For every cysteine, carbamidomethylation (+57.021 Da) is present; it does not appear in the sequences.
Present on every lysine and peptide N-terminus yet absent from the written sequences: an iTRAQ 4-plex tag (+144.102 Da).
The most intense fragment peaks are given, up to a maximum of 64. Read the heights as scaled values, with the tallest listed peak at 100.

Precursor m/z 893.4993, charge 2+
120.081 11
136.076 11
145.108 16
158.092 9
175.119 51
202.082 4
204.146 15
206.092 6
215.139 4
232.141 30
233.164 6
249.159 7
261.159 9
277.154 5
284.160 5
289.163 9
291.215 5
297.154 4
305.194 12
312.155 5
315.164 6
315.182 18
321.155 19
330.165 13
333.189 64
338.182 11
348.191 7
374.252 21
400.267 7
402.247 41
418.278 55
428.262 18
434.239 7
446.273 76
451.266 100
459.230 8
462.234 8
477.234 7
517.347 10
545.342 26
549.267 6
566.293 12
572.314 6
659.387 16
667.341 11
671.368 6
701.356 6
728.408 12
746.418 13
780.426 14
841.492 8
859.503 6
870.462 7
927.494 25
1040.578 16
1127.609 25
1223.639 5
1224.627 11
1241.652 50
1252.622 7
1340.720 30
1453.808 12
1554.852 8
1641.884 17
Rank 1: STLVNSLFLTDLYR (almost certain, 99%)
Modified residues: only the fixed ones
Molecular formula: C79[13C]3H132N19[15N]O24
Error: +2.6 ppm
Bond coverage: 13 of 13
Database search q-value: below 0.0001
From protein: Septin-4 (Septin4, P28661)
Position in protein: 158-171
Observed mass: 1784.984 Da
Order not fixed by the main ion series: none
Annotation:
120.081 11 (immonium F)
136.076 11 (immonium Y)
145.108 16 (cleaved tag)
158.092 9 (y1-NH3+)
175.119 51 (y1+)
202.082 4 (internal-NS)
204.146 15 (a1+)
206.092 6 (none)
215.139 4 (internal-TL)
232.141 30 (b1+)
233.164 6 (internal-LF-CO)
249.159 7 (internal-LY-CO)
261.159 9 (internal-LF)
277.154 5 (internal-LY)
284.160 5 (none)
289.163 9 (none)
291.215 5 (none)
297.154 4 (internal-NSL-H2O)
305.194 12 (a2+)
312.155 5 (internal-LTD-H2O)
315.164 6 (internal-NSL)
315.182 18 (b2-H2O+)
321.155 19 (y2-NH3+)
330.165 13 (internal-LTD)
333.189 64 (b2+)
338.182 11 (y2+)
348.191 7 (internal-SLF)
374.252 21 (none)
400.267 7 (none)
402.247 41 (none)
418.278 55 (a3+)
428.262 18 (b3-H2O+)
434.239 7 (y3-NH3+)
446.273 76 (b3+)
451.266 100 (y3+)
459.230 8 (none)
462.234 8 (internal-NSLF)
477.234 7 (internal-FLTD)
517.347 10 (a4+)
545.342 26 (b4+)
549.267 6 (y4-NH3+)
566.293 12 (y4+)
572.314 6 (none)
659.387 16 (b5+)
667.341 11 (y5+)
671.368 6 (none)
701.356 6 (none)
728.408 12 (b6-H2O+)
746.418 13 (b6+)
780.426 14 (y6+)
841.492 8 (b7-H2O+)
859.503 6 (b7+)
870.462 7 (none)
927.494 25 (y7+)
1040.578 16 (y8+)
1127.609 25 (y9+)
1223.639 5 (y10-H2O+)
1224.627 11 (y10-NH3+)
1241.652 50 (y10+)
1252.622 7 (none)
1340.720 30 (y11+)
1453.808 12 (y12+)
1554.852 8 (y13+)
1641.884 17 (none)

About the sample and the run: The sample derives from Mus musculus. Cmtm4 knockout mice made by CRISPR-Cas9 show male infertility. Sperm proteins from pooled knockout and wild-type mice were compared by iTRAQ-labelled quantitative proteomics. The peptides result from digestion with trypsin. Recorded on Q Exactive.